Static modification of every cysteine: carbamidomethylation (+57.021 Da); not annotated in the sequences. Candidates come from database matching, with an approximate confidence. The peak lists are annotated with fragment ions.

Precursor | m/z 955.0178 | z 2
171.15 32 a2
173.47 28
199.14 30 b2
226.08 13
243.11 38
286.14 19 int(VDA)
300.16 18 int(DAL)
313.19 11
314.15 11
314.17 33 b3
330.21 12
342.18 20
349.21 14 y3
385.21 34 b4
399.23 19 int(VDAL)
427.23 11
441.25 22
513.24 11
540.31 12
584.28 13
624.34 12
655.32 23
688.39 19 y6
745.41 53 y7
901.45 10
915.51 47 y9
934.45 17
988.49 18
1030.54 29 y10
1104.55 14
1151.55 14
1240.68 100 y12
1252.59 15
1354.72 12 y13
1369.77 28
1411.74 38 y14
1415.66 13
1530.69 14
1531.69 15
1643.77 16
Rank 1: VVDALGNPIDGLGPIETTK 0.99
Theoretical neutral mass: 1908.0204 Da
Neutral mass: 1908.021 Da
Stretches of unproven order: P8-I9, G11-L12, P14-E16, T17-K19

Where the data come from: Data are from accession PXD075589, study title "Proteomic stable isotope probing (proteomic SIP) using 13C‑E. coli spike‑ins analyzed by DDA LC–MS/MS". Recorded for this sample: organism: mouse gut microbiome with Escherichia coli spike-in; material: feces peptides spiked with E. coli peptides; treatment: 13C-labeled E. coli peptide spike-in; dose: 2 atom% 13C. Peptides were generated by digestion with trypsin. The peptide ions were fragmented by HCD; the mass spectrometer was Orbitrap Fusion.